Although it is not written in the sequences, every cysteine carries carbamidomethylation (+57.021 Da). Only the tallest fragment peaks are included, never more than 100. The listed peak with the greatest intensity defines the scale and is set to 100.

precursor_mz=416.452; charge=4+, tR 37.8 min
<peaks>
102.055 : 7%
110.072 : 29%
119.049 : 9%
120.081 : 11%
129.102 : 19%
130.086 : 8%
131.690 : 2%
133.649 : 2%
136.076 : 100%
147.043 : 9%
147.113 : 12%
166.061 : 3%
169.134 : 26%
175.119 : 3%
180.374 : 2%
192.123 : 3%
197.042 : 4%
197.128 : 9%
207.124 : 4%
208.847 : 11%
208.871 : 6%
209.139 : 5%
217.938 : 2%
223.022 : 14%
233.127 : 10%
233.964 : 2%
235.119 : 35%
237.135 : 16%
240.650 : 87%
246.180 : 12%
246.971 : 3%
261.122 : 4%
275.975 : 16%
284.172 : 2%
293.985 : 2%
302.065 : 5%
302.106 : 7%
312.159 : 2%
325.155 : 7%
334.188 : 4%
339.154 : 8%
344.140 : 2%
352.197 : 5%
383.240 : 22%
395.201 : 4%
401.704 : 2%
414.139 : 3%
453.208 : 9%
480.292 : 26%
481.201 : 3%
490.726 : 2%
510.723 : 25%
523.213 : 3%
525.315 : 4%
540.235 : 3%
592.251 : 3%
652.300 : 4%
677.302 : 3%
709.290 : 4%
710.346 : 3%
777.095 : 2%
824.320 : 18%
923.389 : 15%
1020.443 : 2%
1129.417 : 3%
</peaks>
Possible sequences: {"YPVDNNHLDDPHVK": "99%"}
Mods: none
Formula: C73H107N21O24
Calculated monoisotopic mass: 1661.7798 Da
Cleavages seen: 7 of 13
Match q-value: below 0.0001
Observed mass: 1661.779 Da
Residues whose order the peaks leave open: Y1-P2, D4-L8
Explained peaks: y1 = 147.113, y2 = 246.180, y3 = 383.240, y3^2 = 192.123, y4 = 480.292, y4^2 = 240.650, y6 = 710.346, y11^2 = 652.300, b2 = 261.122, b10^2 = 592.251, y1-H2O = 129.102, y1-NH3 = 130.086, a2 = 233.127, internal-PV-CO = 169.134, internal-PV = 197.128, internal-PH-CO = 207.124, internal-HV-CO = 209.139, internal-PH = 235.119, internal-HV = 237.135, internal-PHV = 334.188, internal-HLDD = 481.201, internal-PVDNNH = 677.302, imm. H = 110.072, imm. Y = 136.076

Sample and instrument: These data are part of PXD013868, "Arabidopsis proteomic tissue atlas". The analysed material came from Arabidopsis thaliana. Atlas of the proteome and phosphoproteome of 30 tissues of Arabidopsis thaliana Col-0, with protein complex profiling by size-exclusion chromatography in leaf, flower and root, and a seed protein chase experiment with cycloheximide or MG132 over 8 to 24 h. Each sample was deeply fractionated offline, so runs are fractions of samples. Recorded for this sample: strain: Columbia-0; genotype: wild type. Protease: trypsin. The instrument was Q Exactive HF, and the fragmentation method was HCD.